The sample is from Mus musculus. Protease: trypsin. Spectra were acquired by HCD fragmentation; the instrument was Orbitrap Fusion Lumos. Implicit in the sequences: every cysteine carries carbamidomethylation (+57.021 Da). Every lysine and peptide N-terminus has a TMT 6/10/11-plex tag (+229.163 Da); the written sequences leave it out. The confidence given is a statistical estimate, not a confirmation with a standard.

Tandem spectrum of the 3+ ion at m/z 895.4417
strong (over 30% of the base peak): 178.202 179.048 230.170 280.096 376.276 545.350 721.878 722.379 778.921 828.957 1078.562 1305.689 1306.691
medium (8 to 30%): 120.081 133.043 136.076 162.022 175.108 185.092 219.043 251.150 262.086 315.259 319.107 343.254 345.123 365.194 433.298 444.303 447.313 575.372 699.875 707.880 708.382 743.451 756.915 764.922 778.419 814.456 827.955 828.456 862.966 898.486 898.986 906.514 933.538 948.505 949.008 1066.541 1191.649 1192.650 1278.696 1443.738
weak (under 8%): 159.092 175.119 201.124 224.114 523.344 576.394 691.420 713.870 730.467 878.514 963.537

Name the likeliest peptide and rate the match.
  LTTPTYGDLNHLVSATM[Oxidation]SGVTTC, probability 99%

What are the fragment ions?
Imm-C(cam) 133.043
Imm-Y 136.076
y_1 179.048
cleaved tag 230.170
y_2-H2O 262.086
y_2 280.096
a_1 315.259
b_1 343.254
int(LNH) 365.194
b_2 444.303
b_3 545.350
b_11++ 721.878
b_5 743.451
b_12++ 778.419
b_13++ 827.955
a_6 878.514
b_6 906.514
b_16-H2O++ 948.505
b_16-NH3++ 949.008
b_7 963.537
b_8 1078.562
b_9 1191.649
b_9 iso1 1192.650
b_10 1305.689
b_10 iso1 1306.691

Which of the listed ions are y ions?
y1 and y2.

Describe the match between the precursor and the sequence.
The m/z calculates to 895.4418, so the error is -0.1 ppm.

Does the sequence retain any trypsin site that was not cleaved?
No missed cleavages.

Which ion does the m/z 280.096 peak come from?
m/z 280.096 represents y_2, namely the last 2 residues (TC), charge 1+.